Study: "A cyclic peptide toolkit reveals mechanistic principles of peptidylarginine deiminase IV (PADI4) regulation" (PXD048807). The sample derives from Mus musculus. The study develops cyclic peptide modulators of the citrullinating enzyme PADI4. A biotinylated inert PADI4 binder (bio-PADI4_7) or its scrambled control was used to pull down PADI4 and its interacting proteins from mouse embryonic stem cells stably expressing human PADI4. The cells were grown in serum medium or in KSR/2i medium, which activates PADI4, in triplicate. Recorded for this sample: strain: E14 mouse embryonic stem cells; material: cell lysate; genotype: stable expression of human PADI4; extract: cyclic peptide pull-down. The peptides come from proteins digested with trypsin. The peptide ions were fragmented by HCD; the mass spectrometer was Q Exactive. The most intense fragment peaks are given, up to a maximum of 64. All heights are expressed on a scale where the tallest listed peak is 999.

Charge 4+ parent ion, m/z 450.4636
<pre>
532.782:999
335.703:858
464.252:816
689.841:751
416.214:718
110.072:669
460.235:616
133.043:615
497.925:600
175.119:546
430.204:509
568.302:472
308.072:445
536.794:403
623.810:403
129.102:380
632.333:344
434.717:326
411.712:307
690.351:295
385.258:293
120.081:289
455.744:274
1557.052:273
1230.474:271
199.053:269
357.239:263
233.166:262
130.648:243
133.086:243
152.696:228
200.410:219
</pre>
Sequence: C(cam)M(ox)IDQAHQEERPIR
P(correct): 99%
Modified residues: carbamidomethylation on C1 and oxidation on M2
Precursor error: +0.1 ppm
Explained intensity: 61%
Bonds covered: 9 of 13
Protein: Eukaryotic translation initiation factor 3 subunit K (Eif3k, Q9DBZ5)
Species: Mus musculus
Measured neutral mass: 1797.825 Da
Annotation: [(175.12, "y1"), (385.26, "y3"), (335.70, "y5^2"), (464.25, "y7^2"), (532.78, "y8^2"), (568.30, "y9^2"), (632.33, "y10^2"), (689.84, "y11^2"), (460.24, "y11^3"), (497.93, "y12^3"), (308.07, "b2"), (455.74, "y7-NH3^2"), (623.81, "y10-NH3^2"), (133.04, "a1"), (110.07, "imm. H")]